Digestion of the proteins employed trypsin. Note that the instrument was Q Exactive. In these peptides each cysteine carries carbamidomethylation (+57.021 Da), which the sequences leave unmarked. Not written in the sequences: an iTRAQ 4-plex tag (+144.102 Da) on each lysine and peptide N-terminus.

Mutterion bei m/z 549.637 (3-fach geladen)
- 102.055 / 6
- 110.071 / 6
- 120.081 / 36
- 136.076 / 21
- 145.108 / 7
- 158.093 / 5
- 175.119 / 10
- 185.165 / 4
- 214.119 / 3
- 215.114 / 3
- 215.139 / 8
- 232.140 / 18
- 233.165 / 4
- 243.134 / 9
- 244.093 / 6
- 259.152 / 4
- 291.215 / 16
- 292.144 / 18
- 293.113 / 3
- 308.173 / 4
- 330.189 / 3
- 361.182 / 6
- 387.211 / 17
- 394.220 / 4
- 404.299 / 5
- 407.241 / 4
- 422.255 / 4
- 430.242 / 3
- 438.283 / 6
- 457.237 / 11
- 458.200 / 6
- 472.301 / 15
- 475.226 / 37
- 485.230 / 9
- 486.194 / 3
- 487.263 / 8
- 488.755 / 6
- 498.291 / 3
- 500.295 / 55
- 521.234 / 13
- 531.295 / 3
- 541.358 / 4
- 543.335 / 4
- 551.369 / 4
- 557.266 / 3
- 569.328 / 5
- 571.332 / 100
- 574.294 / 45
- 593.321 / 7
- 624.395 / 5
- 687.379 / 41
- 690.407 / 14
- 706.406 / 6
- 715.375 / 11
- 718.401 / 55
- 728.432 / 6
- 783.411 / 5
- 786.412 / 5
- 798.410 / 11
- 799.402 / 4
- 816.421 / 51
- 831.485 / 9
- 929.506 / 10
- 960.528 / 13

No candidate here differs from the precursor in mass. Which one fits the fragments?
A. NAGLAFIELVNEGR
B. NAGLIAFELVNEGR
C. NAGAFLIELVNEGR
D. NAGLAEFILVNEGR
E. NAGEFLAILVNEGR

Choose A, NAGLAFIELVNEGR.

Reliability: 0.99
Peak assignments:
- 571.332: b5
- 500.295: b4
- 718.401: b6
- 816.421: y7
- 574.294: y5
- 687.379: y6
- 475.226: y4
- 120.081: immonium F
- 232.140: y2
- 387.211: b3
- 472.301: a4
- 690.407: a6
- 960.528: b8
- 798.410: y7-H2O
- 175.119: y1
- 929.506: y8
- 831.485: b7
- 243.134: int(IE)
- 215.139: int(IE-CO)
- 145.108: intact tag
- 458.200: y4-NH3
- 102.055: immonium E
- 361.182: y3
- 244.093: int(NE)
- 158.093: y1-NH3
- 543.335: a5
- 799.402: y7-NH3
- 259.152: b1
- 557.266: y5-NH3
- 330.189: b2
- 214.119: int(VN)
- 215.114: y2-NH3